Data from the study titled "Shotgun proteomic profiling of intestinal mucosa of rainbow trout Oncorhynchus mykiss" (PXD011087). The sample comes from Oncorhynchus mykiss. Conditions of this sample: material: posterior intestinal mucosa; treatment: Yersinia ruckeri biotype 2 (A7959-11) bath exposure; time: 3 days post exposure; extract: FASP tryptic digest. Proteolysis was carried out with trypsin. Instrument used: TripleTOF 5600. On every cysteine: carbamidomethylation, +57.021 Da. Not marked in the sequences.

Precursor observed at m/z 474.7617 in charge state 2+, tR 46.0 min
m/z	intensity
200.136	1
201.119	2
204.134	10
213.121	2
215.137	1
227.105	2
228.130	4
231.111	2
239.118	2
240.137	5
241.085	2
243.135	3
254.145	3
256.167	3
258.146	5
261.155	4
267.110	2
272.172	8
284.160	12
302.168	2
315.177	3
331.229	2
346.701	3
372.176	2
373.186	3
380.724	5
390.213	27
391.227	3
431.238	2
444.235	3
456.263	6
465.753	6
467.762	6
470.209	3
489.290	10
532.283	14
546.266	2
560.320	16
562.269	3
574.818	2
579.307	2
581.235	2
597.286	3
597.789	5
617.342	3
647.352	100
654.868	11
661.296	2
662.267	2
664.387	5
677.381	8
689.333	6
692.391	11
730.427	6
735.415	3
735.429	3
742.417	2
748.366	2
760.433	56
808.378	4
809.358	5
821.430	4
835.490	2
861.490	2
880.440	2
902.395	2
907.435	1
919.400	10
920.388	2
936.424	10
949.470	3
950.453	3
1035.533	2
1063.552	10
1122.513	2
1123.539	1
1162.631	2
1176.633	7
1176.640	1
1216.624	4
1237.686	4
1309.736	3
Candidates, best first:
- STISAVWGK - 99%
Modifications: none | Theoretical neutral mass: 947.5076 Da | Precursor error: +1.3 ppm | Intensity explained: 53% | Measured neutral mass: 947.509 Da
Fragment matches: 204.134 = y2; 390.213 = y3; 489.290 = y4; 560.320 = y5; 647.352 = y6; 760.433 = y7; 380.724 = y7^2+; 861.490 = y8; 431.238 = y8^2+; 302.168 = b3; 373.186 = y3-NH3; 315.177 = y6-H2O^2+; 742.417 = y7-H2O; 284.160 = b3-H2O; 465.753 = precursor-H2O^2+; 215.137 = int. TI; 240.137 = int. SAV-H2O; 258.146 = int. SAV